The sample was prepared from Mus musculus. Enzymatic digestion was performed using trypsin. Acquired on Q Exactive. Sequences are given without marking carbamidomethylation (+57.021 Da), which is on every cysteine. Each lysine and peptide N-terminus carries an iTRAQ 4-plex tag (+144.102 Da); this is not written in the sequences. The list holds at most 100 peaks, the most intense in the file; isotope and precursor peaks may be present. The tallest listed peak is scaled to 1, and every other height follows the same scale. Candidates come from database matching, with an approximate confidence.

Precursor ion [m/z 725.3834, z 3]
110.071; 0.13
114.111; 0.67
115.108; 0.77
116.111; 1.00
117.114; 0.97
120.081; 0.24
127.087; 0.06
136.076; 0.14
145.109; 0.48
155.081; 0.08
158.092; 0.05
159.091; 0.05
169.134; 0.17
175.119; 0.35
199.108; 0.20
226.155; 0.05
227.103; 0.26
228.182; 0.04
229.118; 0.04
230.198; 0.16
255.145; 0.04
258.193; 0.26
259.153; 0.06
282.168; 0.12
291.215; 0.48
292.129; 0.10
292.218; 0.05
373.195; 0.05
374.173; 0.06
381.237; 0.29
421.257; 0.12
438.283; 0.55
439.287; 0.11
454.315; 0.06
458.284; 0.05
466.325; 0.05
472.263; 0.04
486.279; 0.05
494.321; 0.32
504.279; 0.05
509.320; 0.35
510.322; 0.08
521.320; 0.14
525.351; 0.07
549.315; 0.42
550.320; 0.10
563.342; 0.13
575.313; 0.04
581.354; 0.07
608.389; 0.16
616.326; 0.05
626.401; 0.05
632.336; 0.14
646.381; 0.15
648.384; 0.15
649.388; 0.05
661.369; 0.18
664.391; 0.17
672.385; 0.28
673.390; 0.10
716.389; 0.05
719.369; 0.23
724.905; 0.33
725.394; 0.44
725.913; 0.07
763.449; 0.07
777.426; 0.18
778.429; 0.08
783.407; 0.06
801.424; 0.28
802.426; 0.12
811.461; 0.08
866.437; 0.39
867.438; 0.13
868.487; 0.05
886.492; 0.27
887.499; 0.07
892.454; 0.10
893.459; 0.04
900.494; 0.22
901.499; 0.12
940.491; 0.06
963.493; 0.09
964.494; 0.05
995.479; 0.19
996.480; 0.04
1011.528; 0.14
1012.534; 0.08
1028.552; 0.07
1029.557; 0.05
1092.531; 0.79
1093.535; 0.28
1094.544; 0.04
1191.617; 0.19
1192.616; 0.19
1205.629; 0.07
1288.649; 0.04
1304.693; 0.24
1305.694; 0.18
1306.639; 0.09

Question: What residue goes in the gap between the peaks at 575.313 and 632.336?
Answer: The two peaks differ by 57.023; this matches glycine (G), residue mass 57.021.

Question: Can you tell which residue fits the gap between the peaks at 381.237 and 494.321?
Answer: Gap of 113.084 observed, consistent with residue mass 113.084 for leucine or isoleucine (L/I).

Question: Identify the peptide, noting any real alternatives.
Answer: HVLSTFGPVPEFSGATVER [almost certain]

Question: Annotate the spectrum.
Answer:
| m/z | ion |
|---|---|
| 116.111 | reporter ion |
| 117.114 | reporter ion |
| 1092.531 | y10 |
| 115.108 | reporter ion |
| 114.111 | reporter ion |
| 145.109 | intact tag |
| 866.437 | y8 |
| 175.119 | y1 |
| 494.321 | b3 |
| 381.237 | b2 |
| 1093.535 | y10 iso1 |
| 886.492 | b7 |
| 120.081 | immonium F |
| 719.369 | y7 |
| 995.479 | y9 |
| 664.391 | b5-H2O |
| 632.336 | y6 |
| 110.071 | immonium H |
| 867.438 | y8 iso1 |
| 563.342 | b4-H2O |
| 282.168 | b1 |
| 292.129 | internal FSG |
| 811.461 | b6-H2O |
| 581.354 | b4 |
| 887.499 | b7 iso1 |
| 374.173 | internal PEF |
| 868.487 | b7-H2O |
| 158.092 | y1-NH3 |
| 466.325 | a3 |
| 504.279 | y4 |
| 575.313 | y5 |
| 1288.649 | y12 |
| 1094.544 | y10 iso2 |
| 996.480 | y9 iso1 |

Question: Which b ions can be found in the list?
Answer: b1, b2, b3, b4 and b7.

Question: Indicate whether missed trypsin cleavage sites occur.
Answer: No missed cleavages.